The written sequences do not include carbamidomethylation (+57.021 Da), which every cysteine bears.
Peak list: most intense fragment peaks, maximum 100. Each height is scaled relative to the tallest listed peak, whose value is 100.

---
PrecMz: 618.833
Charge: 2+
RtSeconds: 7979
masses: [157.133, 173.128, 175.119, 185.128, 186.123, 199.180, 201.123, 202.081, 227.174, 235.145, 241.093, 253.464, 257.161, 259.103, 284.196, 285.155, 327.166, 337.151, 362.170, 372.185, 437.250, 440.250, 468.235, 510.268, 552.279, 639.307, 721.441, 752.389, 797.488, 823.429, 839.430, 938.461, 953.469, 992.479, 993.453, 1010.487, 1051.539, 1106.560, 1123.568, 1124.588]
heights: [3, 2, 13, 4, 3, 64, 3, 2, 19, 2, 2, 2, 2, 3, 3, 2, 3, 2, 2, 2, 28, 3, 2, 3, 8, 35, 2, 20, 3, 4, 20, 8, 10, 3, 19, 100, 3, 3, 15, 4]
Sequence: LLGNSLSDYVR
How sure: 0.99
Modifications: none
Formula: C54H89N15O18
Intensity explained: 88%
Backbone bonds with an ion: 9 of 10
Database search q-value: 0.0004
Neutral mass: 1235.651 Da
Order not shown by the fragments: Y9-V10
Matched peaks: 1010.487 -> y9, 199.180 -> a2, 639.307 -> y5, 437.250 -> y3, 839.430 -> y7, 752.389 -> y6, 993.453 -> y9-NH3, 227.174 -> b2, 1123.568 -> y10, 175.119 -> y1, 953.469 -> y8, 552.279 -> y4, 259.103 -> internal GNS, 284.196 -> b3, 201.123 -> internal SL, 992.479 -> y9-H2O, 372.185 -> internal LGNS, 241.093 -> internal GNS-H2O, 257.161 -> y2-NH3, 468.235 -> y8-H2O++, 285.155 -> internal LGN, 173.128 -> internal SL-CO, 202.081 -> internal NS

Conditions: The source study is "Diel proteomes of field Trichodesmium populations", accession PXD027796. For digestion, trypsin was used. The experiment used Q Exactive HF as its mass spectrometer.